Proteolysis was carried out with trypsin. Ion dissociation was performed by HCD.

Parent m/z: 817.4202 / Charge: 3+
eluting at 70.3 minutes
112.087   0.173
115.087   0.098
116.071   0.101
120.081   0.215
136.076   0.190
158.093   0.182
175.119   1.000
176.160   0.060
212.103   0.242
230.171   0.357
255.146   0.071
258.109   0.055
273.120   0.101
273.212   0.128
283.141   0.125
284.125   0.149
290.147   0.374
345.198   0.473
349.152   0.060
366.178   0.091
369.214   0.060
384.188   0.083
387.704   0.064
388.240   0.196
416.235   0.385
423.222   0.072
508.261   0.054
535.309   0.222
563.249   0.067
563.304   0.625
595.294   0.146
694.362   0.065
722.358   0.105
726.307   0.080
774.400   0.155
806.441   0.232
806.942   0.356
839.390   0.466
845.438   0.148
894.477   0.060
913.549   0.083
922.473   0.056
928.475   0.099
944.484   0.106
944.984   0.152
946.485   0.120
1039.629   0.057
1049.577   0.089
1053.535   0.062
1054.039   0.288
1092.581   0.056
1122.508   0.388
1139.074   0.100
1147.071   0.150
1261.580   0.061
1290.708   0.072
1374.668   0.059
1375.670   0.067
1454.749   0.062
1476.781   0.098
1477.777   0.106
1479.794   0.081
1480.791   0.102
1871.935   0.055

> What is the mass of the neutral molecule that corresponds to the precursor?
2449.239 Da, calculated as (m/z − 1.00728) × 3.

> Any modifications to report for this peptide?
Yes, it has a TMT 6/10/11-plex tag on the N-terminus.

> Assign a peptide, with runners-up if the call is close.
{"(tmt)-DAFPNATIIRPADIYGSEDR": "almost certain"}

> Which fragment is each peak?
- y(1), 175.119
- b(3), 563.304
- b(1), 345.198
- y(7), 839.390
- y(10), 1122.508
- b(2), 416.235
- y(2), 290.147
- intact tag, 230.171
- b(13)^2+i, 806.942
- int. PN, 212.103
- b(13)^2, 806.441
- a(3), 535.309
- imm. F, 120.081
- a(2), 388.240
- imm. Y, 136.076
- y(1)-NH3, 158.093
- imm. R-NH3, 112.087
- b(5), 774.400
- y(17)^2+i, 944.984
- int. PAD, 284.125
- b(6), 845.438
- int. PNA, 283.141
- b(7), 946.485
- y(17)^2, 944.484
- y(2)-NH3, 273.120
- b(7)-H2O, 928.475
- int. PNAT, 384.188
- y(6), 726.307
- y(12)-NH3+i, 1375.670
- y(5), 563.249
- y(19)^2, 1053.535
- y(11)-NH3, 1261.580
- y(12)-NH3, 1374.668

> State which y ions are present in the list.
y1, y2, y5, y6, y7, y10, y17 and y19.

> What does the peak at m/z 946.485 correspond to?
What appears at m/z 946.485 is b(7), namely the first 7 residues (DAFPNAT), charge 1+.

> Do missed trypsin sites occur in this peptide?
No missed cleavages.